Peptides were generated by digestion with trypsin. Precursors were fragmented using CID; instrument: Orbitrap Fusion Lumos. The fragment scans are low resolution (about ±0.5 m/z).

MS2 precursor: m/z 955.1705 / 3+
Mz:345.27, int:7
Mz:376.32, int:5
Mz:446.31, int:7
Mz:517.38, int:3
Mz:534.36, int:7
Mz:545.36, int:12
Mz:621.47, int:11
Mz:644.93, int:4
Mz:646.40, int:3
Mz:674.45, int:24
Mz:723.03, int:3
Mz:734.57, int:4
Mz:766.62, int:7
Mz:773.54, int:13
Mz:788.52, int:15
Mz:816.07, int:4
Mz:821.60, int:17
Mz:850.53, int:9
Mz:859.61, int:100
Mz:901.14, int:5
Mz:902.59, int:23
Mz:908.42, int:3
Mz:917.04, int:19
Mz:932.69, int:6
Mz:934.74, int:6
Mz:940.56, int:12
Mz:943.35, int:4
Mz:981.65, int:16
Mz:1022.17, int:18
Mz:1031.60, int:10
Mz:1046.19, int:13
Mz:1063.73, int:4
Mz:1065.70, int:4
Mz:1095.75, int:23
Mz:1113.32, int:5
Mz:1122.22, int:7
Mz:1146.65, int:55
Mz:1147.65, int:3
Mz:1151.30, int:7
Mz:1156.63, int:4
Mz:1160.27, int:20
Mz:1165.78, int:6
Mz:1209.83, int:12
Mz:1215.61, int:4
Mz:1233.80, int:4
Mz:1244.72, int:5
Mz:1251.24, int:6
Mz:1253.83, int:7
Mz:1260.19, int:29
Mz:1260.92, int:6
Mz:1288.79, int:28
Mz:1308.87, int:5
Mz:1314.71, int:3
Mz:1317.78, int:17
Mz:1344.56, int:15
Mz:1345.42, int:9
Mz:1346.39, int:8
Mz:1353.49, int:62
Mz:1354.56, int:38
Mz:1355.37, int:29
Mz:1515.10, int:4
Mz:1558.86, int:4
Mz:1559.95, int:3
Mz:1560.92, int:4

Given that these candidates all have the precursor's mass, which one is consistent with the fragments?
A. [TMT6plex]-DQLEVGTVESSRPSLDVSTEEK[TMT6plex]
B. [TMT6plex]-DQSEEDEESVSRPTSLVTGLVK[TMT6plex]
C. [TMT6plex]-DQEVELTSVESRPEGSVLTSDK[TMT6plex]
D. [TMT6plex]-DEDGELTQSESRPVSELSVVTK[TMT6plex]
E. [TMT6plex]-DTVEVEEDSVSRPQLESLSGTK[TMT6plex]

Choice E ([TMT6plex]-DTVEVEEDSVSRPQLESLSGTK[TMT6plex]). Totals of matched b and y ions: 5 for A, 7 for B, 7 for C, 6 for D and 35 for E.

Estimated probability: 0.99
Annotated peaks: y1 +K[TMT6plex] at 376.32, y3 +GT at 534.36, y4 +S at 621.47, y5 +L at 734.57, y6 +S at 821.60, y8 +LE at 1063.73, y10 +PQ at 1288.79, y10++ at 644.93, y11++ +R at 723.03, y12++ +S at 766.62, y13++ +V at 816.07, y14++ +S at 859.61, y15++ +D at 917.04, y16++ +E at 981.65, y17++ +E at 1046.19, y18++ +V at 1095.75, y19++ +E at 1160.27, y20++ +V at 1209.83, y21++ +T at 1260.19, b1 +[TMT6plex]-D at 345.27, b2 +T at 446.31, b3 +V at 545.36, b4 +E at 674.45, b5 +V at 773.54, b6 +E at 902.59, b7 +E at 1031.60, b8 +D at 1146.65, b9 +S at 1233.80, b12++ +VSR at 788.52, b14++ +PQ at 901.14, b16++ +LE at 1022.17, b17++ +S at 1065.70, b18++ +L at 1122.22, b19++ +S at 1165.78, b21++ +GT at 1244.72, y7-H2O at 932.69, y14-H2O++ at 850.53, y19-H2O++ at 1151.30, y21-H2O++ at 1251.24, b9-H2O at 1215.61, b10-H2O at 1314.71, b12-NH3 at 1558.86, b18-H2O++ at 1113.32, b19-H2O++ at 1156.63, b8 iso1 at 1147.65, b12-NH3 iso1 at 1559.95